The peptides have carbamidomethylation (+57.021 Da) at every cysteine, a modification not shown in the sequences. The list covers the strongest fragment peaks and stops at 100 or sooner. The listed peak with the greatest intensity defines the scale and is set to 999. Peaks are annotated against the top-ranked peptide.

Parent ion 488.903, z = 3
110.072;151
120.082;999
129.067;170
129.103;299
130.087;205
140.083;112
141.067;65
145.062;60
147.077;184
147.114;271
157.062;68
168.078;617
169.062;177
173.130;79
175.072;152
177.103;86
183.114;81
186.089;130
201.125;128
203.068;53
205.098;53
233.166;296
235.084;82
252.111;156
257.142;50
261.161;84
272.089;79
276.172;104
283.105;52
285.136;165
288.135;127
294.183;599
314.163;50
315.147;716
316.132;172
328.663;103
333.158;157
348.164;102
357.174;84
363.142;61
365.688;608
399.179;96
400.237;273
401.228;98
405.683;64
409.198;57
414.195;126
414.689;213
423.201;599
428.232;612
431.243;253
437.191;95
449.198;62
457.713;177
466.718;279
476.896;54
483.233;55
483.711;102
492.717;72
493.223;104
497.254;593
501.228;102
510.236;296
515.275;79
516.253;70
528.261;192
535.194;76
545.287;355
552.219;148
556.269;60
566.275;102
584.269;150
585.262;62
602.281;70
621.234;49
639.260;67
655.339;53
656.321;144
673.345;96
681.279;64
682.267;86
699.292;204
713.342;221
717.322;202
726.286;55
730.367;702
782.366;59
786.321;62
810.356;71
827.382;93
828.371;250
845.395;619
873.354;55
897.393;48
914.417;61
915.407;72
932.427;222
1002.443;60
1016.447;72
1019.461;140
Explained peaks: immonium H at 110.072, immonium F at 120.082, y1-H2O at 129.103, y1-NH3 at 130.087, internal SS-CO at 147.077, y1 at 147.114, internal SS-H2O at 157.062, b2-H2O at 168.078, b2-NH3 at 169.062, internal LS-CO at 173.130, internal SS at 175.072, internal GF-CO at 177.103, internal LS-H2O at 183.114, b2 at 186.089, internal LS at 201.125, internal SN(deam) at 203.068, internal GF at 205.098, internal FL-CO at 233.166, internal NH at 252.111, internal HF-CO at 257.142, internal FL at 261.161, y2-H2O at 276.172, internal HF at 285.136, y2 at 294.183, b3-H2O at 315.147, b3-NH3 at 316.132, y5-NH3++ at 328.663, b3 at 333.158, y6-NH3++ at 357.174, y6++ at 365.688, internal NHF at 399.179, y7-NH3++ at 414.689, y7++ at 423.201, b4-H2O at 428.232, y3 at 431.243, internal GQNH at 437.191, y8-H2O++ at 457.713, y8++ at 466.718, y9-H2O++ at 501.228, y9++ at 510.236, b5-NH3 at 516.253, y4-NH3 at 528.261, y4 at 545.287, y5-NH3 at 656.321, y5 at 673.345, y6-NH3 at 713.342, b7-H2O at 717.322, y6 at 730.367, y7-NH3 at 828.371, y7 at 845.395, y8-H2O at 914.417, y8-NH3 at 915.407, y8 at 932.427, y9-NH3 at 1002.443, b10-H2O at 1016.447, y9 at 1019.461
Top hit: QGFLSSN(deam)GQNHFK
Est. probability: 99%
Elemental formula: C64H93N19O21
Calculated mass: 1463.6793 Da
Protein's organism: Homo sapiens
Precursor neutral mass: 1463.687 Da
Stretches of unproven order: Q1-G2

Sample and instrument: The origin of the sample is Homo sapiens. Digestion enzyme: trypsin. The spectra were recorded with HCD fragmentation.